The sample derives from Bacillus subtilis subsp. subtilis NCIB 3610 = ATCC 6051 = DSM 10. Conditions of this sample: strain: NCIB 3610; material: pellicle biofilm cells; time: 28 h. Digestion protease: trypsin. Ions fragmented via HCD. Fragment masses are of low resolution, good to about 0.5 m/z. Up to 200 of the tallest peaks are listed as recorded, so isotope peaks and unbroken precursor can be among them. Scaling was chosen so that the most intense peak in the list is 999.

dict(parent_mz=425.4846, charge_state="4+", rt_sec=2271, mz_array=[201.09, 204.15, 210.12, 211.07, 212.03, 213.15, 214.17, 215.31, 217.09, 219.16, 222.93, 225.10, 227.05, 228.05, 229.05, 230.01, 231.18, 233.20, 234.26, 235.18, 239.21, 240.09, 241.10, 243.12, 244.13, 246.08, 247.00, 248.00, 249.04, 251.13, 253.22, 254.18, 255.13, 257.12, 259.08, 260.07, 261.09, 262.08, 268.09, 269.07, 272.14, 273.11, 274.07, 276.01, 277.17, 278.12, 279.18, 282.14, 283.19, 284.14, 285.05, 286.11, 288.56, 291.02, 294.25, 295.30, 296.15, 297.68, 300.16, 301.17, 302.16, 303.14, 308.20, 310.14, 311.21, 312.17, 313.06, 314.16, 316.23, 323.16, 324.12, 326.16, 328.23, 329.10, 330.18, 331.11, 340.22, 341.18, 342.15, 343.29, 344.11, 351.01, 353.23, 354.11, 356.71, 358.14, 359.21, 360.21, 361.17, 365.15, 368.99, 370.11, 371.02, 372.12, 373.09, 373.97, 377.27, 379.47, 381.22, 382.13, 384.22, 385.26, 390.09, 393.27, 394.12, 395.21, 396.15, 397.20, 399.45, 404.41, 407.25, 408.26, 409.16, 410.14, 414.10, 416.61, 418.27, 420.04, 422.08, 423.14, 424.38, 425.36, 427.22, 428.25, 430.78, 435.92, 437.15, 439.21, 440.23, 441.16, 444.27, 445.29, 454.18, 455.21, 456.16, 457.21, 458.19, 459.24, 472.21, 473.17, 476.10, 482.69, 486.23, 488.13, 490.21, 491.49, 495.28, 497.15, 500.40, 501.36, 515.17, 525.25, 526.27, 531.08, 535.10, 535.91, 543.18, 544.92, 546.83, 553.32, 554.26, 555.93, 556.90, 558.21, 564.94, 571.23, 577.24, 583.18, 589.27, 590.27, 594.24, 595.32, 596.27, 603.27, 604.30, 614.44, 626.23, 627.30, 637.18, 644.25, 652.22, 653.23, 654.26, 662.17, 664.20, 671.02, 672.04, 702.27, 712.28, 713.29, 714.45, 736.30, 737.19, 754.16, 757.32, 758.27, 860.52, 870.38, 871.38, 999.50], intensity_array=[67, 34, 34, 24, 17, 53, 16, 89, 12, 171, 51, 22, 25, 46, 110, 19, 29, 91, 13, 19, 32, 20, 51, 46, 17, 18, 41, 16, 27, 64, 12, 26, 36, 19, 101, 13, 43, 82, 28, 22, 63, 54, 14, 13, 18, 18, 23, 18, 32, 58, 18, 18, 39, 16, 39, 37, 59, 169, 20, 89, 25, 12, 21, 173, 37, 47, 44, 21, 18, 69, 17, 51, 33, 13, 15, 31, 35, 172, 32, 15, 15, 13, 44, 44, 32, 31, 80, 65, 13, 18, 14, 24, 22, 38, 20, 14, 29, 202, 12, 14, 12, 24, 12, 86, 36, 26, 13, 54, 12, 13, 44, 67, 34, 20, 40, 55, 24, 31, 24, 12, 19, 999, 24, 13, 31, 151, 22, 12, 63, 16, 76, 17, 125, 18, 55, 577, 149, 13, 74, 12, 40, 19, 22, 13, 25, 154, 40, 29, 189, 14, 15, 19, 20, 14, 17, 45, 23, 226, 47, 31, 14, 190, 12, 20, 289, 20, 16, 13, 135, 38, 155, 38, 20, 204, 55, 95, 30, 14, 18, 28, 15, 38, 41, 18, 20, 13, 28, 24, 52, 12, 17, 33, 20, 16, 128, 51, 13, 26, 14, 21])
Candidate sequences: {"IGTSIVEEIYHPGKR": "99%"}
Modified residues: none
Cleavages seen: 9 of 14
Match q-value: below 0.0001
Species: Bacillus subtilis
Measured neutral mass: 1697.909 Da
Peak assignments:
- y4, 457.21
- y4 2+, 229.05
- y5, 594.24
- y5 2+, 297.68
- y6, 757.32
- y6 2+, 379.47
- y7, 870.38
- y7 2+, 435.92
- y8, 999.50
- y8 2+, 500.40
- y9 2+, 564.94
- y10 2+, 614.44
- b3, 272.14
- b4, 359.21
- b5, 472.21
- b6, 571.23
- y4-NH3, 440.23
- y9-H2O 2+, 555.93
- b4-H2O, 341.18
- b5-H2O, 454.18
- y4-NH3 M+1, 441.16
- b5-H2O M+1, 455.21
- y4 M+1, 458.19
- b5 M+1, 473.17
- y5 M+1, 595.32
- y6 M+1, 758.27
- y7 M+1, 871.38